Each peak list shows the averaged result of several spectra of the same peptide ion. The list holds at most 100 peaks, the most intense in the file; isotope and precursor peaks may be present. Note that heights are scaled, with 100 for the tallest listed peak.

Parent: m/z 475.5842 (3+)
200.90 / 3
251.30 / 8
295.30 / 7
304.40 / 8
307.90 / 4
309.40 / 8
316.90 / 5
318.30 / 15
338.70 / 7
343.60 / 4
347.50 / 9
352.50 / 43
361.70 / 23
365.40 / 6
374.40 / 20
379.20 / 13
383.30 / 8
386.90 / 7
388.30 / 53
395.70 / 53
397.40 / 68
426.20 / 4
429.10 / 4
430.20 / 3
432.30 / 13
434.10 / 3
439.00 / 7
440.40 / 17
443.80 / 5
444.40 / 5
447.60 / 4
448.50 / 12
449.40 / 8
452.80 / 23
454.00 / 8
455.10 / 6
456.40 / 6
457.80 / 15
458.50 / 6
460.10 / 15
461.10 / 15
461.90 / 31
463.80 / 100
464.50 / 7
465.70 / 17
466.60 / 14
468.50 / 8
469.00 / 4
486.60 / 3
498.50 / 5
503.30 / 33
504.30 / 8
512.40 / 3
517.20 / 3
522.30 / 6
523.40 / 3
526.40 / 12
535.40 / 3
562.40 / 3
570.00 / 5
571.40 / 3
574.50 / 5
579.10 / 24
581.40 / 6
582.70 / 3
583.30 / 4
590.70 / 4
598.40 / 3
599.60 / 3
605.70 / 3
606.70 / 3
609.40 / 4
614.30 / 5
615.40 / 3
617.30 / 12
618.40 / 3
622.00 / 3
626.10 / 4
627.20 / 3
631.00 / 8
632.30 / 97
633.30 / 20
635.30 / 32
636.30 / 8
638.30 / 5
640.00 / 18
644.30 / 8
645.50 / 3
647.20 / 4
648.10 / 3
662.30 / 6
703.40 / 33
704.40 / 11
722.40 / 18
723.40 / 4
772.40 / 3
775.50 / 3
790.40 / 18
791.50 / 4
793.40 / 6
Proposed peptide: LHSPSLSAEENLK [99%]
Modified residues: none
Formula: C61H101N17O22
Cleavages seen: 7 of 12
Organism: Rattus norvegicus
Residues the ladder does not order: L1-S5, N11-L12
Interpreted peaks: y5 (632.30) | b8^2+ (397.40) | y7^2+ (395.70) | b8-H2O^2+ (388.30) | y6^2+ (352.50) | y4 (503.30) | y6 (703.40) | b6 (635.30) | b9^2+ (461.90) | b7^2+ (361.70) | y5 13C (633.30) | y3 (374.40) | y7 (790.40) | b12^2+ (640.00) | b7 (722.40) | b6^2+ (318.30) | b10^2+ (526.40) | b6 13C (636.30) | b5 (522.30) | b8 (793.40) | b7 13C (723.40) | y7 13C (791.50) | b5 13C (523.40)

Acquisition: The sample analysed here came from Rattus norvegicus. Fragmentation | CID. Expect fragment mass errors of up to 0.5 m/z.